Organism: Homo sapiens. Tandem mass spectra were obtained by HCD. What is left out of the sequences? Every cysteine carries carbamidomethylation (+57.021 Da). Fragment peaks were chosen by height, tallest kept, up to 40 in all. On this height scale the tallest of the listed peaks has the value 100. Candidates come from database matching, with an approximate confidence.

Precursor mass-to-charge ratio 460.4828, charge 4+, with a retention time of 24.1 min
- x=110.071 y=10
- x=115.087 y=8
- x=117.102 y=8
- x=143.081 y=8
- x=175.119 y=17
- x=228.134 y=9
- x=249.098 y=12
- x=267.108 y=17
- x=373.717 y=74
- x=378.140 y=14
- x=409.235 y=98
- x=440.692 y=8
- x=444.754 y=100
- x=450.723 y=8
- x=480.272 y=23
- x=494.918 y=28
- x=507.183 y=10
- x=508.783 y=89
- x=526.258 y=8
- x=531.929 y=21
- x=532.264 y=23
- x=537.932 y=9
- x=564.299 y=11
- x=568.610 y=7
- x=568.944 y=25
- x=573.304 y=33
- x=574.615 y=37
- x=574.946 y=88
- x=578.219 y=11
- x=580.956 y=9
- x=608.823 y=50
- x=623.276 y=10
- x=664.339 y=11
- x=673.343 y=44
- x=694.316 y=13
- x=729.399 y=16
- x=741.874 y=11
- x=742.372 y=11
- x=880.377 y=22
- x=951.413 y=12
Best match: VQEHEAEGAAAGGTSIRR (confidence 0.99)
Elemental formula: C74H123N27O28
Calculated monoisotopic mass: 1837.9031 Da
Backbone bonds with an ion: 11 of 17
Protein match: Proline-rich protein 5 (PRR5, P85299)
Protein positions: 263-280
Protein's organism: Homo sapiens
Neutral mass: 1837.902 Da
Order not shown by the fragments: V1-Q2, G12-R17
Labelled peaks: 444.754 -> y9++ | 409.235 -> y8++ | 508.783 -> y11++ | 373.717 -> y7++ | 608.823 -> y13++ | 673.343 -> y14++ | 573.304 -> y12++ | 494.918 -> y15+++ | 480.272 -> y10++ | 880.377 -> b8+ | 267.108 -> int. EH | 175.119 -> y1+ | 729.399 -> y7-NH3+ | 694.316 -> b6+ | 951.413 -> b9+ | 249.098 -> int. EH-H2O | 742.372 -> y15++ iso1 | 564.299 -> y12-H2O++ | 664.339 -> y14-H2O++ | 741.874 -> y15++ | 623.276 -> b5+ | 110.071 -> Imm-H | 228.134 -> b2+ | 537.932 -> y16+++ | 440.692 -> b8++ | 115.087 -> int. AA-CO | 143.081 -> int. AA